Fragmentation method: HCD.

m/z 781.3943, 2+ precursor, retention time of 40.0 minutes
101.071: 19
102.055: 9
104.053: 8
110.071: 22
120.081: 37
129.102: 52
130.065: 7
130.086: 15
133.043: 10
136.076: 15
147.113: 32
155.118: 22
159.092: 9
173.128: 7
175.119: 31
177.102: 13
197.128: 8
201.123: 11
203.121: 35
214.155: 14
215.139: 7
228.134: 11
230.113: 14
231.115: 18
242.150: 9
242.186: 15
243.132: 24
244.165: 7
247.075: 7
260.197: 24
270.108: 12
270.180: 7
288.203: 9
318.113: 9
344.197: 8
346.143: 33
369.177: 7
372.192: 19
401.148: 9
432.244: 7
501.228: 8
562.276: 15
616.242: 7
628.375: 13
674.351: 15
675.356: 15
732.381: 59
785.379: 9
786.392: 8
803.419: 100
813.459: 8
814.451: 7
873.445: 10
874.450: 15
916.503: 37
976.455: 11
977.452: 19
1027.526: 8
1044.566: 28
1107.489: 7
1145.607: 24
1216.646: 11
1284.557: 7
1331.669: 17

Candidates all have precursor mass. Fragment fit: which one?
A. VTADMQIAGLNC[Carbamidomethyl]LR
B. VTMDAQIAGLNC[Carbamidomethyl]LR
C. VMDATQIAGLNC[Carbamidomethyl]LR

C, that is, VMDATQIAGLNC[Carbamidomethyl]LR. Matched b and y ions by option: 9 for A, 9 for B and 13 for C.

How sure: 99%
Identified fragments:
101.071  immonium Q
104.053  immonium M
133.043  immonium C(cam)
175.119  y1
203.121  a2
214.155  internal-QI-CO
228.134  internal-LN
230.113  internal-TQ
231.115  b2
242.150  internal-QI
247.075  internal-MD
288.203  y2
318.113  internal-MDA
346.143  b3
562.276  y4
675.356  y5
732.381  y6
786.392  y7-NH3
803.419  y7
916.503  y8
1027.526  y9-NH3
1044.566  y9
1145.607  y10
1216.646  y11
1331.669  y12